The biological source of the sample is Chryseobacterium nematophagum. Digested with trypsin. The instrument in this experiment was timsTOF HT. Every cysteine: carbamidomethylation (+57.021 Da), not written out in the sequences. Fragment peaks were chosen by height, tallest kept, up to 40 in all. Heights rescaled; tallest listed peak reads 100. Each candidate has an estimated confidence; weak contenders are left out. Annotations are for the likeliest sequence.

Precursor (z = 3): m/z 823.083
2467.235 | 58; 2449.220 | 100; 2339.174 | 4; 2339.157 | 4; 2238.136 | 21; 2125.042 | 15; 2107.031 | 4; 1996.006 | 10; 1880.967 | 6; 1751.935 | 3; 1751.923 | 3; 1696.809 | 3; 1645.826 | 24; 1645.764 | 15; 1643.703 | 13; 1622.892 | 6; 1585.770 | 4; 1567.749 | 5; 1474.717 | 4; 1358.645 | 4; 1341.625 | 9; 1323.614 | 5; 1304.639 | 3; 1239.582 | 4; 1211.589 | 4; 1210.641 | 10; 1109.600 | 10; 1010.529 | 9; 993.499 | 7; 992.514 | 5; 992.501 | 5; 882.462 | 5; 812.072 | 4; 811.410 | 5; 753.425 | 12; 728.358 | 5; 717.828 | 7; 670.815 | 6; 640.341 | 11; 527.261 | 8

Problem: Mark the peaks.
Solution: 527.261: y4 | 640.341: y5 | 753.425: y6 | 882.462: y7 | 1010.529: y8 | 1109.600: y9 | 1210.641: y10 | 1622.892: y14 | 1751.923: y15 | 1880.967: y16 | 1996.006: y17 | 2125.042: y18 | 2238.136: y19 | 2339.174: y20 | 1358.645: b12 | 1585.770: b14 | 992.514: y8-H2O | 993.499: y8-NH3 | 2107.031: y18-H2O | 1239.582: b11-H2O | 1341.625: b12-NH3 | 670.815: b12-H2O++ | 1567.749: b14-H2O | 1696.809: b15-H2O | 2467.235: precursor

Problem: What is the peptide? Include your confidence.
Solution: QTLEDEEGKNITVQEILDQHK - 0.99

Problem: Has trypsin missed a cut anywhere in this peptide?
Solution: 1 missed: after K9.

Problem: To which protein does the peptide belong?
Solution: TlpA family protein disulfide reductase (D1632_17090, A0A3M7L985), residues 36 to 56.

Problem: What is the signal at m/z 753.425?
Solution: m/z 753.425 is assigned as y6, that is, the last 6 residues (ILDQHK), charge 1+.

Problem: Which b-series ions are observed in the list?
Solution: b12 and b14.